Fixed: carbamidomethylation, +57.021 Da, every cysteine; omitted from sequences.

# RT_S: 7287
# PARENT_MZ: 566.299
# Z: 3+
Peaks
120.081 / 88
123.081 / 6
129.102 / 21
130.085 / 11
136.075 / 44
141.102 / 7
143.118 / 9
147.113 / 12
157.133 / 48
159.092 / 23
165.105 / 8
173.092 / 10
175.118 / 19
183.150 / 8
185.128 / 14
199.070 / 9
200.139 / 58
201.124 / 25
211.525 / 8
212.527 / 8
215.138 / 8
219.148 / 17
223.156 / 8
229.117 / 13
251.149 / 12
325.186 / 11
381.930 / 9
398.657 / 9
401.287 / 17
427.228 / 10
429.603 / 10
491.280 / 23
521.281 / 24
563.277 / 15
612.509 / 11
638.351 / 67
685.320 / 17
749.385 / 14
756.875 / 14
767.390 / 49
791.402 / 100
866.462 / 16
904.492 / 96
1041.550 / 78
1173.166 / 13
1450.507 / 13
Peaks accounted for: 175.118 [y1], 401.287 [y3], 791.402 [y7], 904.492 [y8], 1041.550 [y9], 521.281 [y9 2+], 756.875 [y13 2+], 185.128 [b2], 157.133 [a2], 159.092 [imm W]
Best match: LAEGWVHLSMGDILR
Estimated confidence: probable
Theoretical neutral mass: 1695.8767 Da; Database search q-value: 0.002; Protein match: Adk (MEDL_29459, A0A8S3S612); Position in protein: 185-199; Organism: Mytilus edulis; Precursor neutral mass: 1695.875 Da; Order not fixed by the main ion series: L1-A2, E3-V6, S9-D12

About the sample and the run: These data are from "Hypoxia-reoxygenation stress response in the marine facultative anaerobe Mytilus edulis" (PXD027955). The sample comes from Mytilus edulis. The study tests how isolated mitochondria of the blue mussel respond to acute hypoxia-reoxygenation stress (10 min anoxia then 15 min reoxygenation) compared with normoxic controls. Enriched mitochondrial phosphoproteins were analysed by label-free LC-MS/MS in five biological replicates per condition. Sample details: material: digestive gland mitochondria; extract: phosphoprotein enrichment; treatment: hypoxia-reoxygenation (10 min anoxia, 15 min reoxygenation). enzyme=trypsin. Run on Q Exactive.